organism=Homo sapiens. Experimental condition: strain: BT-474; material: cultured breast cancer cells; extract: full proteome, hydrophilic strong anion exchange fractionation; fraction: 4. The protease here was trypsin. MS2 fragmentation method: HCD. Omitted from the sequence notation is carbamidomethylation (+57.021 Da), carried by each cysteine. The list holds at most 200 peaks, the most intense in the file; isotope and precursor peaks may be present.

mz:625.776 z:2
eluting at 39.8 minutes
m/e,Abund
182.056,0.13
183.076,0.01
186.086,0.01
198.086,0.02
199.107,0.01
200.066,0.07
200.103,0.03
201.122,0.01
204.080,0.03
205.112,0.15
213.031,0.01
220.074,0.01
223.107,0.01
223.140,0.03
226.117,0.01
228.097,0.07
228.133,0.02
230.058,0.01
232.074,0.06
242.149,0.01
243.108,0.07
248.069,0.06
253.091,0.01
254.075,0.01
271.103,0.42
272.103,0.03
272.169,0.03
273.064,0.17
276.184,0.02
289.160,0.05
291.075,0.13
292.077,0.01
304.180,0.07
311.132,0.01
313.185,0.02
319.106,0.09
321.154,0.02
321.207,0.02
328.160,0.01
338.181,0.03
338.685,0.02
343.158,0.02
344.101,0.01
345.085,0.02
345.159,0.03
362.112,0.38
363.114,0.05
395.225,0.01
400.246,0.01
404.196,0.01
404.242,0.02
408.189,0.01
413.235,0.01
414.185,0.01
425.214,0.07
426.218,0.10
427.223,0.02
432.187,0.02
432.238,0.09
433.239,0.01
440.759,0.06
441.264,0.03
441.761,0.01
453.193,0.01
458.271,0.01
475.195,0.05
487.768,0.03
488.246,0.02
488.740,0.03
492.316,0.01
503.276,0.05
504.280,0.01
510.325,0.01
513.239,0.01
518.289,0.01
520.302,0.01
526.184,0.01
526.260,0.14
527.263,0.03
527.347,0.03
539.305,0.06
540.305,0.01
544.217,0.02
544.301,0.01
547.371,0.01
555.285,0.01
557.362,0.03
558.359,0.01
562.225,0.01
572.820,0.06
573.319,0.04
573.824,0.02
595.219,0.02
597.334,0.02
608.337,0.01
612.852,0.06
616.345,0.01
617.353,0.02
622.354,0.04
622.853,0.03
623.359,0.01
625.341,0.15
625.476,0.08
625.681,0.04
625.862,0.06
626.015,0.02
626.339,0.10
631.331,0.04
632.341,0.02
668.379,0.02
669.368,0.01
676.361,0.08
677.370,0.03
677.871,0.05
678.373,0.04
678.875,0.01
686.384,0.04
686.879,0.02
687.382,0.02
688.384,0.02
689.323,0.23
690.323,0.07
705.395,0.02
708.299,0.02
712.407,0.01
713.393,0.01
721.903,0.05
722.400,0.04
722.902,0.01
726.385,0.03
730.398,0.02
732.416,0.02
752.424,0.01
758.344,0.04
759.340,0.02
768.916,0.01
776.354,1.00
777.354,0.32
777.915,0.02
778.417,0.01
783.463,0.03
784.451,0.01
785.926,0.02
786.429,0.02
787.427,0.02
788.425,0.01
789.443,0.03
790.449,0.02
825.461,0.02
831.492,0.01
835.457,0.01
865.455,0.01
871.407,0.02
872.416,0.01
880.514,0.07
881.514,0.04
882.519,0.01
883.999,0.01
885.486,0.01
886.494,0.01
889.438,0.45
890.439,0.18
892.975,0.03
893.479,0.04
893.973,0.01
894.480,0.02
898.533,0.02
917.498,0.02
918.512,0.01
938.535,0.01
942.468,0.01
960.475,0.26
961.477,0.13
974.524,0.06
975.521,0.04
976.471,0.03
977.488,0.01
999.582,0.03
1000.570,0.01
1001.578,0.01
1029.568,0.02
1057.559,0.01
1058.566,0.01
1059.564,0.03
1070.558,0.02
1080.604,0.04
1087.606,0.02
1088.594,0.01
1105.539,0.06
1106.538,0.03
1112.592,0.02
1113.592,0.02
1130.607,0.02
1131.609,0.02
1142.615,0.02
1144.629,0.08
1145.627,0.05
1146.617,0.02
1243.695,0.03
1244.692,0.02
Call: (+43.01)-SCAISYTSYR
ID confidence: 99%
Next best: none found
Elemental formula: C52H79N15O19S
Monoisotopic mass: 1249.5397 Da
From protein: Lanosterol synthase (LSS, P48449)
Taxon: Homo sapiens
Observed mass: 1249.537 Da
Residues whose order the peaks leave open: S1-C2, Y9-R10
Explained peaks:
y(2): 338.181
y(3): 425.214
y(4): 526.260
y(5): 689.323
y(6): 776.354
y(7): 889.438
y(8): 960.475
b(2): 291.075
b(3): 362.112
b(4): 475.195
b(5): 562.225
y(2)-NH3: 321.154
y(3)-NH3: 408.189
y(6)-H2O: 758.344
y(8)-H2O: 942.468
b(2)-H2O: 273.064
b(3)-H2O: 344.101
b(5)-H2O: 544.217
internal-IS: 201.122
internal-CA-CO: 204.080
internal-CA: 232.074
internal-CAI: 345.159
internal-CAIS: 432.187
b(2) isotope: 292.077
b(3) isotope: 363.114
y(4) isotope: 527.263
y(5) isotope: 690.323
y(6) isotope: 777.354
y(7) isotope: 890.439
y(8) isotope: 961.477